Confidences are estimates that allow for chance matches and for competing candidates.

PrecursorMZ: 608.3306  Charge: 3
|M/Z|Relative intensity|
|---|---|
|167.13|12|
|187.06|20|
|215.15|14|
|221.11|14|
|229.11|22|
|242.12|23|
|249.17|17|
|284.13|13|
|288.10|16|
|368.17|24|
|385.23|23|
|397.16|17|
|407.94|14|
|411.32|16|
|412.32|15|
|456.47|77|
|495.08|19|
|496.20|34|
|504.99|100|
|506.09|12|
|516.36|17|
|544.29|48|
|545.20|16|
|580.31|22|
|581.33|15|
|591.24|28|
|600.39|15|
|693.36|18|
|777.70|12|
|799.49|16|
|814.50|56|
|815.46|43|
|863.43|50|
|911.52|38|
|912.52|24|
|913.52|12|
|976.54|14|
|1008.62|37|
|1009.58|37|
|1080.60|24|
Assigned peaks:
  504.99 y9++
  456.47 y8++
  814.50 y7
  911.52 y8
  1009.58 b10
  1008.62 y9
  242.12 y2-H2O
  229.11 b2
  397.16 b4-H2O
  600.39 y5-H2O
Potential peptides:
  LDVSITGEPPPVATWLK (65%)
  none of these (35%)
Observed mass: 1821.970 Da

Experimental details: The sample was obtained from Homo sapiens. Sample details: material: skeletal muscle biopsy; clinical group: healthy (no neuromuscular disorder); extract: whole tissue protein lysate, tryptic digest. Proteins were proteolysed with trypsin. Spectra were recorded on Orbitrap Fusion Lumos using HCD fragmentation. Fragment masses are of low resolution, good to about 0.5 m/z.